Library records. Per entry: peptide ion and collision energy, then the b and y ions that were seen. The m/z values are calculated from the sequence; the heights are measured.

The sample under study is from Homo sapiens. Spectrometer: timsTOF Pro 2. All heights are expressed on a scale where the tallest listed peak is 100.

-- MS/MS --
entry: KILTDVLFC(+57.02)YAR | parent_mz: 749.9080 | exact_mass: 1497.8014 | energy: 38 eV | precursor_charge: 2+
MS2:
1370.714/39 (y11),
1257.630/66 (y10),
1144.546/32 (y9),
1043.498/16 (y8),
928.471/45 (y7),
829.403/16 (y6),
716.318/35 (y5),
670.413/18 (b6),
571.345/71 (b5),
569.250/32 (y4),
456.318/39 (b4),
409.219/100 (y3),
355.270/50 (b3)

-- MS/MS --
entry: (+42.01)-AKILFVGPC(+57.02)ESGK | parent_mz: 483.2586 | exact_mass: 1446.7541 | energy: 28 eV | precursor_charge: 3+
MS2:
1028.560/15 (b9),
734.314/100 (y7),
714.455/34 (b6),
615.386/6 (b5),
580.240/15 (y5),
420.209/19 (y4),
417.195/53 (y8++),
367.661/59 (y7++),
357.731/31 (b6++),
210.608/70 (y4++)

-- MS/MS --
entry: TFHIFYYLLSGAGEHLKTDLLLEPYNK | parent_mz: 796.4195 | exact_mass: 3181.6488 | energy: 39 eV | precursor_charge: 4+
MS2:
1446.820/10 (y12),
1333.736/15 (y11),
1198.630/29 (b9),
1187.636/38 (y21++),
1154.094/17 (b20++),
1106.105/8 (y20++),
1097.552/40 (b19++),
1085.546/34 (b8),
1049.563/29 (y19++),
993.021/7 (y18++),
989.567/9 (y8),
972.461/39 (b7),
949.505/16 (y17++),
920.994/41 (y16++),
885.475/29 (y15++),
876.483/14 (y7),
856.965/31 (y14++),
809.398/68 (b6),
763.398/15 (y6),
667.372/27 (y11++),
650.314/24 (y5),
646.335/40 (b5),
599.818/73 (b9++),
521.272/100 (y4),
499.266/48 (b4),
486.734/28 (b7++),
424.219/42 (y3),
386.182/32 (b3),
382.203/6 (y6++),
261.156/17 (y2)

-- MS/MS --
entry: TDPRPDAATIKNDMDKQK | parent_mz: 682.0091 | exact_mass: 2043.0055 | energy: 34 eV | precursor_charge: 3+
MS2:
1166.616/17 (b11),
1006.499/36 (y8),
878.404/94 (y7),
787.896/55 (y14++),
698.347/100 (b13++),
682.315/39 (b6),
640.833/79 (b12++),
560.295/70 (y9++),
518.293/18 (y4),
503.753/95 (y8++),
463.222/53 (b9++)

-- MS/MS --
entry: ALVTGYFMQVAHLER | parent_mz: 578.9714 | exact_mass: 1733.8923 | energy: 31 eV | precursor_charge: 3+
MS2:
983.509/33 (y8),
832.435/64 (y14++),
726.359/100 (y12++),
724.410/30 (y6),
625.342/65 (y5),
565.792/38 (y9++),
554.305/32 (y4),
492.258/47 (y8++),
426.738/18 (y7++)

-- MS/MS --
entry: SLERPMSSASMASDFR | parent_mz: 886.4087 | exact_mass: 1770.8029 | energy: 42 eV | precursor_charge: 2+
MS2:
1450.630/40 (b14),
1335.603/8 (b13),
1286.550/23 (y12),
1248.571/20 (b12),
1058.457/8 (y10),
1046.494/19 (b10),
971.425/48 (y9),
888.424/51 (b8),
726.324/35 (y6),
524.246/35 (y4),
486.267/48 (b4),
330.166/31 (b3),
322.187/100 (y2)

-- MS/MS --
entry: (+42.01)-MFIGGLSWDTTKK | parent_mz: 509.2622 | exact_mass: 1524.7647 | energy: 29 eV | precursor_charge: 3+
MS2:
1092.568/38 (y10),
1035.547/48 (y9),
865.441/79 (y7),
778.409/70 (y6),
676.864/41 (y12++),
661.338/12 (b6),
603.330/32 (y11++),
592.330/100 (y5),
546.788/52 (y10++),
518.277/14 (y9++),
489.766/81 (y8++),
477.303/83 (y4),
433.224/67 (y7++),
376.255/56 (y3),
296.669/45 (y5++),
275.208/54 (y2)

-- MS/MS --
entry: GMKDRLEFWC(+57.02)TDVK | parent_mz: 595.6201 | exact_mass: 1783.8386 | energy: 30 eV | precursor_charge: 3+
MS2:
1539.672/11 (b12),
1163.567/22 (b9),
977.487/26 (b8),
955.434/63 (y7),
864.416/33 (y13++),
830.419/21 (b7),
808.366/41 (y6),
798.896/23 (y12++),
770.340/76 (b12++),
734.848/100 (y11++),
701.376/55 (b6),
677.335/69 (y10++),
662.302/92 (b10++),
622.286/60 (y5),
582.287/28 (b9++),
489.247/60 (b8++),
462.256/45 (y4),
415.713/49 (b7++),
361.208/76 (y3),
351.192/73 (b6++),
246.181/25 (y2)

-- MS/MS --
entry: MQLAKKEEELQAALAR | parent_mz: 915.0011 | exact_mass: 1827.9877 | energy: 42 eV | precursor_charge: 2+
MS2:
1257.680/19 (y11),
1129.585/43 (y10),
829.460/62 (b7),
700.417/100 (b6),
444.228/50 (b4),
373.190/26 (b3)

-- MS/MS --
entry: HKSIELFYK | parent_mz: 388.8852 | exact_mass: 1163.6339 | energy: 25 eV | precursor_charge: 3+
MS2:
708.404/18 (b6),
570.329/37 (y4),
466.277/44 (b4),
457.245/90 (y3),
353.193/18 (b3),
350.189/100 (y5++),
310.176/99 (y2),
266.161/54 (b2)

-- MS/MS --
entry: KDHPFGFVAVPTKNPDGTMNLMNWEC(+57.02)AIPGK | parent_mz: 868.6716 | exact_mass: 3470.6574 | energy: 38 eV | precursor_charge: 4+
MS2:
1529.704/20 (b27++),
1414.170/22 (b25++),
1349.649/61 (b24++),
1272.606/38 (y23++),
1256.609/23 (b23++),
1205.544/44 (y10),
1199.588/83 (b22++),
1187.553/10 (y21++),
1134.068/25 (b21++),
1098.573/82 (b10),
1077.526/11 (b20++),
1074.504/46 (y9),
1020.504/25 (b19++),
999.505/28 (b9),
960.461/45 (y8),
954.984/39 (b18++),
928.468/41 (b8),
829.399/10 (b7),
774.381/35 (y7),
769.909/29 (b14++),
645.339/74 (y6),
625.309/22 (b5),
598.317/91 (b11++),
549.790/65 (b10++),
500.256/71 (b9++),
464.737/100 (b8++),
415.203/59 (b7++),
414.271/15 (y4),
381.188/66 (b3),
301.187/54 (y3),
204.134/57 (y2)